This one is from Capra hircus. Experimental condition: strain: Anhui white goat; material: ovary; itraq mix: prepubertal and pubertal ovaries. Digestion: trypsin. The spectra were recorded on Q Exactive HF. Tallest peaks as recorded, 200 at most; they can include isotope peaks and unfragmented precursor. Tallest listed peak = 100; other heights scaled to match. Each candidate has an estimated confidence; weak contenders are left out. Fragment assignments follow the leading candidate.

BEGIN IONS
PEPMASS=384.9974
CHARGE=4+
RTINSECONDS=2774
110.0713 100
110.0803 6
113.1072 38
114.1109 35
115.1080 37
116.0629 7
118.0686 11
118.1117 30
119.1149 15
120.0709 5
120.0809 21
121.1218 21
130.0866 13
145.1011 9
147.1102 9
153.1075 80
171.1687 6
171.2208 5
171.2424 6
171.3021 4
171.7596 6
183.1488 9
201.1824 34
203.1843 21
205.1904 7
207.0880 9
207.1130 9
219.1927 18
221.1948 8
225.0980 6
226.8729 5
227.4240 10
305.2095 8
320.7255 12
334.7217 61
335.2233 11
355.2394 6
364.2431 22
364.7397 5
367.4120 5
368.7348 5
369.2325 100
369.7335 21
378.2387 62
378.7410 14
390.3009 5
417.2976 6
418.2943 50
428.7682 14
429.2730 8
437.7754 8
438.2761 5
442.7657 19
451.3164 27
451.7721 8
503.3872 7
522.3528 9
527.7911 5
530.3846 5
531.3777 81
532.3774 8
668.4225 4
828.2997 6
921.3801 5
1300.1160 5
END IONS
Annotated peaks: y1 = 451.3164 | y2 = 522.3528 | b1 = 418.2943 | b2 = 531.3777 | b3^2+ = 334.7217 | b4^2+ = 378.2387 | b5^2+ = 451.7721 | b4-H2O^2+ = 369.2325 | b5-H2O^2+ = 442.7657 | a1 = 390.3009 | a2 = 503.3872 | internal-HS-H2O = 207.0880 | internal-HS = 225.0980 | Imm-H = 110.0713 | cleaved tag = 305.2095 | tag reporter = 113.1072 | tag reporter = 114.1109 | tag reporter = 115.1080 | tag reporter = 118.1117 | tag reporter = 119.1149 | tag reporter = 121.1218 | b3^2+ iso1 = 335.2233 | b4-H2O^2+ iso1 = 369.7335 | b4^2+ iso1 = 378.7410 | b2 iso1 = 532.3774
Leading candidate: [iTRAQ8plex]-LLHSFLAK[iTRAQ8plex] [0.99]
Modifications: an iTRAQ 8-plex tag on the N-terminus and an iTRAQ 8-plex tag on K8
Formula: C59[13C]14H121N17[15N]2O16
Mass error: -2.9 ppm
Matched intensity: 64%
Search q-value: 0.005
From protein: Acyl-CoA thioesterase 9 (ACOT9, A0A452FW63)
Protein positions: 68-75
Organism: Capra hircus
Observed mass: 1535.960 Da
Residues whose order the peaks leave open: none